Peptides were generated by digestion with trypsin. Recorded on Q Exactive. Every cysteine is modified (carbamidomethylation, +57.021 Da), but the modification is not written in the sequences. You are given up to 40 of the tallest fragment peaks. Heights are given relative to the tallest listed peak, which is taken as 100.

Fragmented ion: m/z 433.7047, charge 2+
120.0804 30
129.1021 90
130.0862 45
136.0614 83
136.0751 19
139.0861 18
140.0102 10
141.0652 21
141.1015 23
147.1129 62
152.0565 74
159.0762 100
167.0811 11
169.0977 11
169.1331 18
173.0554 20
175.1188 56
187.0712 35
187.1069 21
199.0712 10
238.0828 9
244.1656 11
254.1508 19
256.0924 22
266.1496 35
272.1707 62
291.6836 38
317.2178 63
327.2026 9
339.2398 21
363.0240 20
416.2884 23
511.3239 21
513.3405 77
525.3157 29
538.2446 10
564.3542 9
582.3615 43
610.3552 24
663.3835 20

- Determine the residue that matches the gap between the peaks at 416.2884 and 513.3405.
  For a gap of 97.0521, the match is proline (P), with residue mass 97.0528.

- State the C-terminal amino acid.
  K = lysine.

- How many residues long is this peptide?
  A total of 8 residues.

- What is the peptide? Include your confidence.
  DAS[+79.9663]PVGLK - 99%

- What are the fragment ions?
  147.1129 → y1 +K
317.2178 → y3 +GL
416.2884 → y4 +V
513.3405 → y5 +P
187.0712 → b2 +DA
129.1021 → y1-H2O
130.0862 → y1-NH3
582.3615 → y6-H3PO4
291.6836 → y6-H3PO4++
327.2026 → y7-H3PO4++
256.0924 → b3-H3PO4
159.0762 → a2
254.1508 → internal PVG

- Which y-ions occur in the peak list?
  y1, y3, y4 and y5.